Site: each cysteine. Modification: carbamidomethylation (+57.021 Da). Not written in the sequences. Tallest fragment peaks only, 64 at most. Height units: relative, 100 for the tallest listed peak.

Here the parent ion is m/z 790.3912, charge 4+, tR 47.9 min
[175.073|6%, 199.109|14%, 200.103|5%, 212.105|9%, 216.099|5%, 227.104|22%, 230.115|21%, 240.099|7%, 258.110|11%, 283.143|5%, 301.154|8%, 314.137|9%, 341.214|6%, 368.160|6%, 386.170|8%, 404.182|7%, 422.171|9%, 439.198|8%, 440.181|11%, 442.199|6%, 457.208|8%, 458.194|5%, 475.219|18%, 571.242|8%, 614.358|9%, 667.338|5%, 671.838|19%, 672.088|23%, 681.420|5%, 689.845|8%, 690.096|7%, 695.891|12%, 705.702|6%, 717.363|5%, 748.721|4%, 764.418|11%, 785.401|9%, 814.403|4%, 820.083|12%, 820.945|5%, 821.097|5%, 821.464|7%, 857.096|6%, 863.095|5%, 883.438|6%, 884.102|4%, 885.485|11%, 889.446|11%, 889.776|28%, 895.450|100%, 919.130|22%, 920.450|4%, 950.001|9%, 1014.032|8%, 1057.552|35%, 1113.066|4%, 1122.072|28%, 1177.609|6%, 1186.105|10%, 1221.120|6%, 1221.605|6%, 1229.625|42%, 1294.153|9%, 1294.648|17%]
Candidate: SSTQAPESQESQEELHYATLNFPGVRPR
Confidence: 0.99
Other possibilities: none
PTMs: none | Calculated monoisotopic mass: 3157.5065 Da | Precursor mass error: +9.2 ppm | From protein: Sialic acid-binding Ig-like lectin 10 (SIGLEC10, Q96LC7) | Protein positions: 651-678 | Protein's organism: Homo sapiens | Neutral mass: 3157.536 Da | Order not fixed by the main ion series: T3-Q4, E14-L15, A18-F22, P23-R28
Peak labels:
681.420: y6
341.214: y6++
614.358: y11++
695.891: y12++
764.418: y13++
885.485: y15++
950.001: y16++
1014.032: y17++
1057.552: y18++
1122.072: y19++
1186.105: y20++
1229.625: y21++
820.083: y21+++
1294.153: y22++
863.095: y22+++
895.450: y23+++
919.130: y24+++
175.073: b2
404.182: b4
475.219: b5
1113.066: y19-H2O++
1221.120: y21-NH3++
258.110: b3-H2O
386.170: b4-H2O
457.208: b5-H2O
458.194: b5-NH3
199.109: PE-CO internal
200.103: QA internal
212.105: TQ-H2O internal
216.099: SQ internal
227.104: PE internal
230.115: TQ internal
283.143: TQA-H2O internal
301.154: TQA internal
314.137: PES internal
442.199: PESQ internal
571.242: PESQE internal
1294.648: y22++ isotope

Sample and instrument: The sample was taken from Homo sapiens. Cleavage enzyme: trypsin. The technique used to fragment the peptides was HCD.